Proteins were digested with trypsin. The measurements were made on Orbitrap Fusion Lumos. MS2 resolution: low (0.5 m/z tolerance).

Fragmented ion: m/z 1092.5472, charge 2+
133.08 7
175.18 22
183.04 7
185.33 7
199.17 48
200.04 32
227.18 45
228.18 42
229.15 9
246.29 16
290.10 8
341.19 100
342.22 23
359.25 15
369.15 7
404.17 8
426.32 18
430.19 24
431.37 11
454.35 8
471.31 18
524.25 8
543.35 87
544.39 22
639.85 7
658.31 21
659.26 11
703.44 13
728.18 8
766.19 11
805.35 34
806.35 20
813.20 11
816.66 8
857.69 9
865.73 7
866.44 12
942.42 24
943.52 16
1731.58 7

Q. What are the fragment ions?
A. 175.18 is y1; 199.17 is a2; 227.18 is b2; 246.29 is y2; 341.19 is b3; 359.25 is y3; 426.32 is a4; 430.19 is y4; 454.35 is b4; 543.35 is y5; 544.39 is y5 M+1; 658.31 is y6; 659.26 is y6 M+1; 805.35 is y7; 806.35 is y7 M+1; 865.73 is y15++; 942.42 is y8; 943.52 is y8 M+1

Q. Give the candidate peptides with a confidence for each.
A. IINLC[Carbamidomethyl]ENADQAHFDLALAR 0.99

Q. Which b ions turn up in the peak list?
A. b2, b3 and b4.